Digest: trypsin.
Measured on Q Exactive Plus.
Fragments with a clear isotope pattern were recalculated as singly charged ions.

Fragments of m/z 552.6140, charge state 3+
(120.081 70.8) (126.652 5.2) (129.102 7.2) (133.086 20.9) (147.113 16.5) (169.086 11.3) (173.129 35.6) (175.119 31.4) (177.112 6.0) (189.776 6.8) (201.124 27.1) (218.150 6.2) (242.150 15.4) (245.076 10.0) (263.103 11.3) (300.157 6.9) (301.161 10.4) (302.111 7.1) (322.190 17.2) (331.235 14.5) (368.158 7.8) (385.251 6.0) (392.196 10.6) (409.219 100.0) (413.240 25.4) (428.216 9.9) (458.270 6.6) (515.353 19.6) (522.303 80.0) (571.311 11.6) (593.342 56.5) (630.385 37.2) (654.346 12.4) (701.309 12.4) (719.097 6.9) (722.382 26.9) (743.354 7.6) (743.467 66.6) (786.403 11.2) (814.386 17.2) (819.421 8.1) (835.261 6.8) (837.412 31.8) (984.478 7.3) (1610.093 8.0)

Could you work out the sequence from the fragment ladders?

Precursor m/z 552.6140 at 3+ works out to 1654.820 Da neutral mass.

y series, C-terminal end first, starting from the mass of water plus a proton (19.018):
y1 175.119: +156.101 = R
y2 322.190: +147.071 = F
y3 409.219: +87.029 = S
y4 522.303: +113.084 = L/I
y5 593.342: +71.039 = A
y6 722.382: +129.040 = E
y7 837.412: +115.030 = D
y8 984.478: +147.066 = F
The gap from the last y ion to the whole peptide (MH+) is 671.35, which corresponds to a gap, left open

From the N-terminus, the b series, with one proton (1.007) as its origin:
b2 201.124: +200.117 = maybe L/I + S, or T + V; order not shown
b 571.311: +370.187 = a gap, left open
b 819.421: +248.110 = maybe F + T; order not shown

From b 571.311, y 984.478 and the neutral mass: 101.05 = T

From these steps alone: [200.117][370.187]TFDEALSFR. I and L are not distinguished.

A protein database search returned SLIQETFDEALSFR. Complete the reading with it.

200.117 Da is SL, whose residues add up to 200.116.
370.187 Da is IQE, whose residues add up to 370.185.
Total: 1654.820 Da calculated, 1654.820 Da from the precursor.

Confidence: firm
Peaks accounted for: 120.081 [Imm-F] | 173.129 [a2] | 175.119 [y1] | 201.124 [b2] | 242.150 [internal-IQ] | 245.076 [internal-DE] | 263.103 [internal-FD] | 322.190 [y2] | 392.196 [y3-NH3] | 409.219 [y3] | 522.303 [y4] | 571.311 [b5] | 593.342 [y5] | 654.346 [b6-H2O] | 722.382 [y6] | 819.421 [b7] | 837.412 [y7] | 984.478 [y8]